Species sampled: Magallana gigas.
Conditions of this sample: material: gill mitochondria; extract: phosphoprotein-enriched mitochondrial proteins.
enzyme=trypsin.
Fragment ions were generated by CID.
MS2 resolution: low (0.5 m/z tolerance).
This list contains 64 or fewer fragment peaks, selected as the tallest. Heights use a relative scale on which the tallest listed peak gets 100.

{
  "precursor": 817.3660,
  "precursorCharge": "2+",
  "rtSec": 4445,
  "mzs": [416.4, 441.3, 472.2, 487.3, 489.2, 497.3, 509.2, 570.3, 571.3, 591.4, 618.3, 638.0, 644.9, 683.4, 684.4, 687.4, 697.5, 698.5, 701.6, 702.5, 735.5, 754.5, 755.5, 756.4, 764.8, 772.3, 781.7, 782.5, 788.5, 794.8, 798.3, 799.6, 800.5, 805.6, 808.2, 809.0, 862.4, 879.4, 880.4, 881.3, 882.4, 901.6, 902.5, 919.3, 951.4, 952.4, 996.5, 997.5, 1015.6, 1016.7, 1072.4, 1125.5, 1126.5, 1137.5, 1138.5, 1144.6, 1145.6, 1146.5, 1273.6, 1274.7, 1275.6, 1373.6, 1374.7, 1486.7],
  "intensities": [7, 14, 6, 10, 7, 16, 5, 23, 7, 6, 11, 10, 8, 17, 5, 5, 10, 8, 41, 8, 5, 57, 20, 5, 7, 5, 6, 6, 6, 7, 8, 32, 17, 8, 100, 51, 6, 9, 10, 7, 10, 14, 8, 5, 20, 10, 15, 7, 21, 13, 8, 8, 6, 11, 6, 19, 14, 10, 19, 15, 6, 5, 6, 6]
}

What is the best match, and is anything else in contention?
(pyro)-QSFYENQALEHER
Conf.: 99%

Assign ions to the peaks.
y3	441.3
b4	509.2
y4	570.3
y4 iso1	571.3
y10^2	644.9
y5	683.4
y5 iso1	684.4
y6	754.5
y6 iso1	755.5
prec-H2O^2	808.2
b7-H2O	862.4
b7	880.4
b7 iso1	881.3
y7	882.4
b8	951.4
b8 iso1	952.4
y8	996.5
y8 iso1	997.5
y9	1125.5
y9 iso1	1126.5

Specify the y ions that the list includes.
y3, y4, y5, y6, y7, y8, y9 and y10.

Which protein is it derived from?
Ig-like domain-containing protein (A0A8W8MGY3), residues 579 to 591.